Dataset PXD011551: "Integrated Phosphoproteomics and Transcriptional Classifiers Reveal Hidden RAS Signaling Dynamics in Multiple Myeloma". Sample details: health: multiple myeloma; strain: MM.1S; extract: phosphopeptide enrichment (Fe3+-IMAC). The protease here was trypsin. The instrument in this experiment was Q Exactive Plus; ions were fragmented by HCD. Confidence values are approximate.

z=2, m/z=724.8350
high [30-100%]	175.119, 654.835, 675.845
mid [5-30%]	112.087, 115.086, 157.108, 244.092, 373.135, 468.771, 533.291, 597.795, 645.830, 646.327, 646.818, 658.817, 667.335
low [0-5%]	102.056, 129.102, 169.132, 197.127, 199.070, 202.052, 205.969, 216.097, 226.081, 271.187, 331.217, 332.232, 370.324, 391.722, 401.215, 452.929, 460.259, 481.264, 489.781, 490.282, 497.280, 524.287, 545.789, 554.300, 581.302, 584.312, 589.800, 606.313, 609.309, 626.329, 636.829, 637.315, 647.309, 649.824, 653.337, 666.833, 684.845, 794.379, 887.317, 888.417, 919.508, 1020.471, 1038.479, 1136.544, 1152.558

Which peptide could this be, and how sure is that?
NEEPVRS[Phospho]PERR
Confidence in the match: very high, 99%

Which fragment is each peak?
175.119 y1+ +R | 331.217 y2+ +R | 460.259 y3+ +E | 244.092 b2+ +NE | 373.135 b3+ +E | 157.108 y1-H2O+ | 626.329 y5-H3PO4+ | 391.722 y6-H3PO4++ | 489.781 y8-H3PO4++ | 554.300 y9-H3PO4++ | 226.081 b2-H2O+ | 794.379 b7-H3PO4+ | 1020.471 b9-H3PO4+ | 216.097 a2+ | 675.845 precursor-H3PO4++ | 102.056 E immonium | 112.087 R-NH3 immonium | 490.282 y8-H3PO4++ M+1